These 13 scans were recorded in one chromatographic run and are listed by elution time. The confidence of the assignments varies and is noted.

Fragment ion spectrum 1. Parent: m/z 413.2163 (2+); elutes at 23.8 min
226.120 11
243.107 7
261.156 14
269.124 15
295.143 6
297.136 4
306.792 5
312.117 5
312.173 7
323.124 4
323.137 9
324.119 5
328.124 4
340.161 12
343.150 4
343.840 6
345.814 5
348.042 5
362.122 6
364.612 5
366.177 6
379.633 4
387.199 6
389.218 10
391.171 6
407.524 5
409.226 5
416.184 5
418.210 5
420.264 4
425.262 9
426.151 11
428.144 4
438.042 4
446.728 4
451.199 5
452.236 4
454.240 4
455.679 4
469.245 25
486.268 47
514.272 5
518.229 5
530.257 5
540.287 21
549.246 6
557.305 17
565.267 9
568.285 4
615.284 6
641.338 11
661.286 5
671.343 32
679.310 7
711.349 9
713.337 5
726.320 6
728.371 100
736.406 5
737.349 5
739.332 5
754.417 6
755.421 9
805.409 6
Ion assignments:
- y(2)+, 261.16
- y(3)+, 389.22
- y(4)+, 486.27
- y(5)+, 557.31
- y(6)+, 671.34
- y(7)+, 728.37
- b(3)+, 269.12
- b(4)+, 340.16
- b(6)+, 565.27
- b(7)+, 679.31
- y(4)-NH3+, 469.25
- y(5)-NH3+, 540.29
- y(7)-NH3+, 711.35
- b(4)-NH3+, 323.14
- int PQ, 226.12
- int QN, 243.11
Proposed peptide: PGNAPQNK
Reliability: 0.99
Elemental formula: C34H56N12O12
Calculated monoisotopic mass: 824.4141 Da
Precursor mass error: +4.8 ppm
Explained intensity: 57%
Observed mass: 824.418 Da

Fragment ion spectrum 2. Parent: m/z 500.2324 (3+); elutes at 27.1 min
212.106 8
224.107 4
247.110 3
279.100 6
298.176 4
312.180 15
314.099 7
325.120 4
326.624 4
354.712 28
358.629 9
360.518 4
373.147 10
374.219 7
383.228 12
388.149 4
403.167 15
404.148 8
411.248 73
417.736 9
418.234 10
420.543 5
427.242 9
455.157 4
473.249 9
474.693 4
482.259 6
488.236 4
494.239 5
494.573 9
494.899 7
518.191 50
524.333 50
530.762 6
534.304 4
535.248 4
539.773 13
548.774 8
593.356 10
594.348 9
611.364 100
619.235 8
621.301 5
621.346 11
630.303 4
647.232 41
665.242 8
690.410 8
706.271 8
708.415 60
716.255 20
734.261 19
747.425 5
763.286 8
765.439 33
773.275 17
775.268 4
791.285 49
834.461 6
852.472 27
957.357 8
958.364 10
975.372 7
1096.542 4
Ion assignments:
- y(2)+, 312.18
- y(3)+, 411.25
- y(4)+, 524.33
- y(5)+, 611.36
- y(6)+, 708.42
- y(6)++, 354.71
- y(7)+, 765.44
- y(7)++, 383.23
- y(8)+, 834.46
- y(8)++, 417.74
- y(9)++, 482.26
- y(10)++, 539.77
- y(11)++, 621.30
- b(5)+, 665.24
- b(6)+, 734.26
- b(7)+, 791.29
- b(9)+, 975.37
- y(5)-H2O+, 593.36
- y(6)-H2O+, 690.41
- y(7)-H2O+, 747.43
- y(7)-H2O++, 374.22
- y(9)-H2O++, 473.25
- y(10)-H2O++, 530.76
- b(3)-H2O+, 403.17
- b(3)-NH3+, 404.15
- b(4)-H2O+, 518.19
- b(5)-H2O+, 647.23
- b(6)-H2O+, 716.26
- b(7)-H2O+, 773.28
- b(9)-H2O+, 957.36
- a(6)+, 706.27
- p-H2O+++, 494.24
- int YD, 279.10
- int PSI, 298.18
- int DES[-18.0106], 314.10
- int PSIVH, 534.30
Proposed peptide: QEYDES[-18.0106]GPSIVHR
Reliability: 0.80
Other contenders: QEYDE[-18.0106]SGPSIVHR - 0.10
Observed mass: 1497.675 Da

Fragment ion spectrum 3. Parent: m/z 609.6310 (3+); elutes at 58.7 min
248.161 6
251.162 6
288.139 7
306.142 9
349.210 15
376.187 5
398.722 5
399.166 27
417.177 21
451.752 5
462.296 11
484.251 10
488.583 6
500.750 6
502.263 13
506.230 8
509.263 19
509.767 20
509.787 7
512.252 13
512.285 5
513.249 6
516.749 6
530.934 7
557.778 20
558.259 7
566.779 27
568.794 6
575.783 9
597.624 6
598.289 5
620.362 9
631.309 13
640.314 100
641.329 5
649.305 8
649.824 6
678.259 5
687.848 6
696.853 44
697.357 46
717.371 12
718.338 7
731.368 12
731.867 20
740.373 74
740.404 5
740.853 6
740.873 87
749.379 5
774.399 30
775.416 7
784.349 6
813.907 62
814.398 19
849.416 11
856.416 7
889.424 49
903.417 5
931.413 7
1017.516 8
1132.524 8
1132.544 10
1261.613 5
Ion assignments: -
Proposed peptide: no peptide assigned
Observed mass: 1825.871 Da

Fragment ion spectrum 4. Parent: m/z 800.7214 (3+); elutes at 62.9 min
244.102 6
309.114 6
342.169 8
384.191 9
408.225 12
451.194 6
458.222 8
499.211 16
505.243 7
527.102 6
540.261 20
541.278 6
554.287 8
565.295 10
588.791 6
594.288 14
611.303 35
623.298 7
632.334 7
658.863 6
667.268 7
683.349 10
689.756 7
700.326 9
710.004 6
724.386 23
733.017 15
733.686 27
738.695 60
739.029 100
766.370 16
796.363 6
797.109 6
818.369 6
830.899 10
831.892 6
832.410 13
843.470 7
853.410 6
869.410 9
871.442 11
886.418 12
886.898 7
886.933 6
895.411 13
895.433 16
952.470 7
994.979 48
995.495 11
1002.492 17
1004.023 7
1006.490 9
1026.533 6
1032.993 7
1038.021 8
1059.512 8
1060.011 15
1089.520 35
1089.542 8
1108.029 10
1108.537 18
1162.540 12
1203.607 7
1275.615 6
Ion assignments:
- y(4)+, 540.26
- y(5)+, 611.30
- y(6)+, 724.39
- y(7)+, 871.44
- y(8)+, 1002.49
- y(9)+, 1089.52
- y(13)++, 766.37
- y(14)++, 830.90
- y(17)++, 994.98
- y(19)+++, 738.70
- b(5)+, 499.21
- b(8)+, 869.41
- y(15)-NH3++, 886.42
- b(6)-H2O+, 594.29
- int SIQE, 458.22
- int PQSIQ, 554.29
- y(19)+++ 13C, 739.03
Proposed peptide: ADPQSIQESQNLSMFLANHNR
Reliability: 0.99
Elemental formula: C100H158N32O35S
Calculated monoisotopic mass: 2399.1288 Da
Precursor mass error: +5.6 ppm
Explained intensity: 52%
Observed mass: 2399.142 Da

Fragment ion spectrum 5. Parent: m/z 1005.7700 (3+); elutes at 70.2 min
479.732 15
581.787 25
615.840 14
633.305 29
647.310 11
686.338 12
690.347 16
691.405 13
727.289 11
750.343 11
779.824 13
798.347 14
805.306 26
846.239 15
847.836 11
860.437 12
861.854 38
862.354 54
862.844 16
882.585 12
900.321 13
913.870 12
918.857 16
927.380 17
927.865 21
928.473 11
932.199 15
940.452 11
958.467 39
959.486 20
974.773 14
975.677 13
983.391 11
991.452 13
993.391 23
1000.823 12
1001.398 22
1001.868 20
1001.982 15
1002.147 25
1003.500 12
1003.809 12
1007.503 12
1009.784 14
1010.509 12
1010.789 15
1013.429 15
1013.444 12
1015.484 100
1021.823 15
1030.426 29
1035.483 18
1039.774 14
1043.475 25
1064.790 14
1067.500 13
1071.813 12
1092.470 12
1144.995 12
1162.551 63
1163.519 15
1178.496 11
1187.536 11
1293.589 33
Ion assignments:
- y(6)+, 633.31
- y(9)+, 958.47
- y(9)++, 479.73
- y(10)+, 1015.48
- y(11)+, 1162.55
- y(11)++, 581.79
- y(12)+, 1293.59
- y(12)++, 647.31
- y(21)++, 1178.50
- b(9)+, 1001.40
- b(14)++, 805.31
- b(15)++, 861.85
- b(16)++, 927.38
- y(9)-H2O+, 940.45
- b(9)-H2O+, 983.39
- b(16)-NH3++, 918.86
- b(15)++ 13C, 862.35
Proposed peptide: SLDQTDM[+15.9949]HGDSEYNIMFGPDIC[+71.0371]GPGTK
Reliability: 0.85
Elemental formula: C126H191N33O47S3
Calculated monoisotopic mass: 3014.2732 Da
Precursor mass error: +5.0 ppm
Explained intensity: 43%
Observed mass: 3014.288 Da

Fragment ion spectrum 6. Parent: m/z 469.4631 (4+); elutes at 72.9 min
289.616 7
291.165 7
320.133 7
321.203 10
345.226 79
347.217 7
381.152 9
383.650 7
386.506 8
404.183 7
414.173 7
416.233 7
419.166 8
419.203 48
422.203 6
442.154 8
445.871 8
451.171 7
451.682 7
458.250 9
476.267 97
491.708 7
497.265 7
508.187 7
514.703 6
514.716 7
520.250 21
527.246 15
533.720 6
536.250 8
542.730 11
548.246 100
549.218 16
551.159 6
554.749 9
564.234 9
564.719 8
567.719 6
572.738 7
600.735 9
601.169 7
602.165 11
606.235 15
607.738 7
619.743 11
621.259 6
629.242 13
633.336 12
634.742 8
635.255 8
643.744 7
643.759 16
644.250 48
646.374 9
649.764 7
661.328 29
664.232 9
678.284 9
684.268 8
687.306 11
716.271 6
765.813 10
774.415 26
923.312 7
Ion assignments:
- y(3)+, 345.23
- y(4)+, 476.27
- y(6)+, 646.37
- y(8)++, 451.17
- b(3)+, 419.20
- b(4)+, 548.25
- b(5)+, 661.33
- b(6)+, 774.42
- b(11)++, 643.74
- b(13)++, 765.81
- b(10)-H2O++, 606.24
- b(11)-H2O++, 634.74
- a(4)+, 520.25
- a(5)+, 633.34
Proposed peptide: RFDEILEASDGIMVAR and an iron(III) ion in place of three protons (+52.911 Da), position not fixed by the fragments
Reliability: 0.90
Observed mass: 1873.823 Da

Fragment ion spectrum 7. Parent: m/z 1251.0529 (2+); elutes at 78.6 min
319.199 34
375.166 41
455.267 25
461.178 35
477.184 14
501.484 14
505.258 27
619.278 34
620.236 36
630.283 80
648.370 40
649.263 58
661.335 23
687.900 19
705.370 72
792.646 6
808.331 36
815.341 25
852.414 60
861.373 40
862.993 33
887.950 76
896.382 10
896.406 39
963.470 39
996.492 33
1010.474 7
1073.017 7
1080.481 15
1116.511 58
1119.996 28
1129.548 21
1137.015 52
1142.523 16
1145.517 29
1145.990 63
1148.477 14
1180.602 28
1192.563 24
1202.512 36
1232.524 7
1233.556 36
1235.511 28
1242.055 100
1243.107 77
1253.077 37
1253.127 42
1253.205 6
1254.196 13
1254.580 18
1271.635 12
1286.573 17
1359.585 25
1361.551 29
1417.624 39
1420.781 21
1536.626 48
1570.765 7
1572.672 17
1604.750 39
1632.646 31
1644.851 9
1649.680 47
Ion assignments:
- y(3)+, 319.20
- y(5)+, 505.26
- y(7)+, 705.37
- y(8)+, 852.41
- y(10)+, 1116.51
- y(13)+, 1359.59
- b(7)+, 630.28
- b(9)+, 815.34
- b(12)+, 1142.52
- b(16)+, 1536.63
- b(17)+, 1649.68
- b(10)-H2O+, 896.41
- b(11)-NH3+, 1010.47
- b(17)-NH3+, 1632.65
- p-H2O++, 1242.06
Proposed peptide: AEGSDVANAVLDGADC[+47.9847]IM[+15.9949]LSGETAK
Reliability: 0.40
Observed mass: 2500.091 Da

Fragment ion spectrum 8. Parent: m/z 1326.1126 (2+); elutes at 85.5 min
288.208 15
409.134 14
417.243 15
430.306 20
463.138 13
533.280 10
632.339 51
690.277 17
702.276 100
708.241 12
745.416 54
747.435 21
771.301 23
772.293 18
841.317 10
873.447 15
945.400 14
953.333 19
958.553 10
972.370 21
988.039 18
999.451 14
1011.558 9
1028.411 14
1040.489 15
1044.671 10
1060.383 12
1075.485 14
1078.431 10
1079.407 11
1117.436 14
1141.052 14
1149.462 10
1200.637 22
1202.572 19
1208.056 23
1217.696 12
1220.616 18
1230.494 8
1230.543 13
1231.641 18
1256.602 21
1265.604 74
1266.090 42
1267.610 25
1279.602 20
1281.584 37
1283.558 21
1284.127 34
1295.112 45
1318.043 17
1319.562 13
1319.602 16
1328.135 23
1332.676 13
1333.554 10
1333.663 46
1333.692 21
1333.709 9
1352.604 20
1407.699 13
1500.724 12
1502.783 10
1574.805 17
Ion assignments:
- y(2)+, 288.21
- y(3)+, 417.24
- y(5)+, 632.34
- y(6)+, 745.42
- y(11)+, 1231.64
- y(12)+, 1332.68
- y(14)+, 1502.78
- b(6)+, 690.28
- b(9)+, 1078.43
- b(10)+, 1149.46
- b(12)+, 1319.56
- y(9)-H2O+, 1011.56
Proposed peptide: LNEDM[+15.9949]AC[+71.0371]S[+27.9949]VAGITSDANVLTNELR
Reliability: 0.30
Other contenders: [+27.9949]-LNEDM[+15.9949]AC[+71.0371]SVAGITSDANVLTNELR - 0.05
Observed mass: 2650.211 Da

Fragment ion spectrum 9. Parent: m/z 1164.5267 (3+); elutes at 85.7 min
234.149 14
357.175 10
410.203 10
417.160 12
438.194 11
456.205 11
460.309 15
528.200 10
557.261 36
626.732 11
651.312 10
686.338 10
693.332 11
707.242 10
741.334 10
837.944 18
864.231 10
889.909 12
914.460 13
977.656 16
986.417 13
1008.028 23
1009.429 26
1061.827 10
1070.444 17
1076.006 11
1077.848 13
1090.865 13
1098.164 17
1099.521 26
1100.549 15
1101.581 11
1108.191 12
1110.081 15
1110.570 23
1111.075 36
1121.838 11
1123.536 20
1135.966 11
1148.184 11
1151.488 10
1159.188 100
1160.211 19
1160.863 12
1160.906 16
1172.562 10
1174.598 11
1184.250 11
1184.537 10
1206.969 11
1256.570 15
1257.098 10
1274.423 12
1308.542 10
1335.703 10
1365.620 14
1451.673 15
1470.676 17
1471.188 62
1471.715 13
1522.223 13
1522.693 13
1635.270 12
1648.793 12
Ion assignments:
- y(2)+, 234.15
- y(4)+, 460.31
- y(15)+, 1335.70
- y(21)++, 1008.03
- y(23)++, 1110.08
- b(19)++, 1135.97
- y(23)-NH3++, 1101.58
- b(17)-NH3++, 1070.44
Proposed peptide: EC[+71.0371]ENC[+71.0371]DC[+71.0371]LQGFQLTHSLGGGTGSGMGTLLISK and a sodium ion in place of a proton (+21.982 Da), position not fixed by the fragments
Reliability: 0.40
Observed mass: 3490.558 Da

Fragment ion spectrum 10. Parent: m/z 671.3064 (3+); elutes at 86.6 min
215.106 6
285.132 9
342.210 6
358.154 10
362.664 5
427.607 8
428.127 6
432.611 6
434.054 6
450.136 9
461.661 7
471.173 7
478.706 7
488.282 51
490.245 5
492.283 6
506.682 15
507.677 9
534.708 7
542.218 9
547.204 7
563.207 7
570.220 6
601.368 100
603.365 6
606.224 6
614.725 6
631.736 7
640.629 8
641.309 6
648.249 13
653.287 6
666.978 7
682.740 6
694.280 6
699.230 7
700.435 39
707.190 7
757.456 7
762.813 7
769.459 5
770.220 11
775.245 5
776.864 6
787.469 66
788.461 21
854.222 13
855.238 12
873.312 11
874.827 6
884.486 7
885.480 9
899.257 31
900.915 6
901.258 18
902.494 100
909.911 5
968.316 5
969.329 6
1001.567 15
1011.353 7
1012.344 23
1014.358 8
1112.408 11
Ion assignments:
- y(4)+, 488.28
- y(5)+, 601.37
- y(6)+, 700.44
- y(7)+, 787.47
- y(8)+, 902.49
- y(9)+, 1001.57
- b(3)+, 358.15
- b(9)+, 1011.35
- b(14)++, 762.81
- y(6)-NH3++, 342.21
- y(7)-H2O+, 769.46
- y(8)-H2O+, 884.49
- y(8)-NH3+, 885.48
- y(9)-H2O++, 492.28
Proposed peptide: GHYTEGAELVDSVLDVVR plus an iron(III) ion in place of three protons (+52.911 Da), site not determined
Reliability: 0.40
Observed mass: 2010.897 Da

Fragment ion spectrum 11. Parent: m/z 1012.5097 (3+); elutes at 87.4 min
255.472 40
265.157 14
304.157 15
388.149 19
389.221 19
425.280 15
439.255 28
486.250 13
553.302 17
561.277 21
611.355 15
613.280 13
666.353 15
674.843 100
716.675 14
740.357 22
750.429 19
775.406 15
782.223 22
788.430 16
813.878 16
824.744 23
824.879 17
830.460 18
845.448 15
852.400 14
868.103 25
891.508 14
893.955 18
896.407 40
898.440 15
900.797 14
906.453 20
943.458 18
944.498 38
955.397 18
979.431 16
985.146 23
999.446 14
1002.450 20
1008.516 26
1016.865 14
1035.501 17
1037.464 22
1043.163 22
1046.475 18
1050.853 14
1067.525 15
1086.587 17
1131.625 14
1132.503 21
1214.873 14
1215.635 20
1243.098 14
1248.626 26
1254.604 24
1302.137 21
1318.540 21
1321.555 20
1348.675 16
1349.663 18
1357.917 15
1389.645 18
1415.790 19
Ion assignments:
- y(8)+, 896.41
- y(12)+, 1348.68
- y(12)++, 674.84
- y(15)++, 845.45
- y(16)++, 893.96
- b(10)-H2O+, 1132.50
Proposed peptide: YASIC[+71.0371]QQN[+0.9840]GIVPIVEPEILPDGDHDLK
Reliability: 0.40
Other contenders: YASIC[+71.0371]QQNGIVPIVEPEILPDGDHDLK selected as M+1 - 0.10
Observed mass: 3034.507 Da

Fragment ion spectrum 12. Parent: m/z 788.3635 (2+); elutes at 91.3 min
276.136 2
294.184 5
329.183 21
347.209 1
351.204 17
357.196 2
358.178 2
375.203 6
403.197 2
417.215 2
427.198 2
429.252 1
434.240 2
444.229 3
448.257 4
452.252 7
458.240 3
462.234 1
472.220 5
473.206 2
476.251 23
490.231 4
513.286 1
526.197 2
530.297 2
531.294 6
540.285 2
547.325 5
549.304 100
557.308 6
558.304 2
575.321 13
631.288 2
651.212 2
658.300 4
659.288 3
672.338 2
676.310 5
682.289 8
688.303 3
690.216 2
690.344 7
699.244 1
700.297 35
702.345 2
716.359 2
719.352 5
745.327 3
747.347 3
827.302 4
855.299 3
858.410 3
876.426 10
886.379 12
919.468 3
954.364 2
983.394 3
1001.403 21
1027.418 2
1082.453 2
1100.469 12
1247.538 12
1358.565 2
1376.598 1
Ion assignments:
- y(2)+, 294.18
- y(3)+, 351.20
- y(4)+, 452.25
- y(5)+, 549.30
- y(6)+, 700.30
- y(7)+, 886.38
- y(8)+, 1001.40
- y(9)+, 1100.47
- y(10)+, 1247.54
- y(11)++, 688.30
- b(3)+, 329.18
- b(4)+, 476.25
- b(5)+, 575.32
- b(6)+, 690.34
- b(7)+, 876.43
- b(8)+, 1027.42
- y(4)-H2O+, 434.24
- y(5)-H2O+, 531.29
- y(6)-H2O+, 682.29
- y(8)-H2O+, 983.39
- y(9)-H2O+, 1082.45
- y(11)-NH3+, 1358.57
- b(4)-H2O+, 458.24
- b(5)-H2O+, 557.31
- b(6)-H2O+, 672.34
- b(7)-H2O+, 858.41
- a(4)+, 448.26
- a(5)+, 547.33
- int QF, 276.14
- int QFV, 375.20
- int PTGF, 403.20
- int QFVD, 490.23
Proposed peptide: SIQFVDWC[+47.9847]PTGFK
Reliability: 0.90
Elemental formula: C72H102N16O22S
Calculated monoisotopic mass: 1574.7075 Da
Precursor mass error: +3.1 ppm
Explained intensity: 82%
Observed mass: 1574.712 Da

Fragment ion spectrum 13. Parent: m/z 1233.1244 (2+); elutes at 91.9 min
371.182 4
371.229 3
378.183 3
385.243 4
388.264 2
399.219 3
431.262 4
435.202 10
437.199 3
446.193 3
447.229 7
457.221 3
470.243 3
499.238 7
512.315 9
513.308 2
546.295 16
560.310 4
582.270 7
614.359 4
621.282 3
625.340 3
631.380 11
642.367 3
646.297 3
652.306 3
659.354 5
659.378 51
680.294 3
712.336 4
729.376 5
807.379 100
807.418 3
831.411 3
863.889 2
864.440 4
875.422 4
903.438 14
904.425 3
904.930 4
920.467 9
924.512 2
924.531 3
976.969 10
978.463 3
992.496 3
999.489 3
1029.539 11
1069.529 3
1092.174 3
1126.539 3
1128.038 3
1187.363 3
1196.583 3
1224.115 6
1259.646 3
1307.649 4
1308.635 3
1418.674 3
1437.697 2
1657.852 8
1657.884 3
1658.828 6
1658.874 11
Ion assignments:
- y(3)+, 378.18
- y(4)+, 435.20
- y(5)+, 582.27
- y(8)+, 807.38
- y(9)+, 920.47
- y(14)+, 1307.65
- y(18)++, 903.44
- y(19)++, 976.97
- y(22)++, 1126.54
- b(4)+, 399.22
- b(5)+, 512.32
- b(6)+, 659.38
- b(9)+, 1029.54
- b(16)+, 1657.85
- y(15)-NH3+, 1418.67
- a(4)+, 371.23
- a(6)+, 631.38
- p-NH3++, 1224.12
Proposed peptide: VLDALFPC[+71.0371]VQGGTTAIPGAFGC[+71.0371]GK selected as M+1
Reliability: 0.90
Elemental formula: C110H174N28O32S2
Calculated monoisotopic mass: 2463.2290 Da
Explained intensity: 60%
Observed mass: 2464.234 Da (M+1 peak)

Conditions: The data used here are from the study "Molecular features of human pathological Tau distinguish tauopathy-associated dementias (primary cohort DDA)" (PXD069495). Organism of origin: Homo sapiens. The sample: material: cerebral cortex; clinical group: chronic traumatic encephalopathy; extract: sarkosyl-insoluble fraction. The peptides result from digestion with trypsin. Spectra were acquired on timsTOF Pro.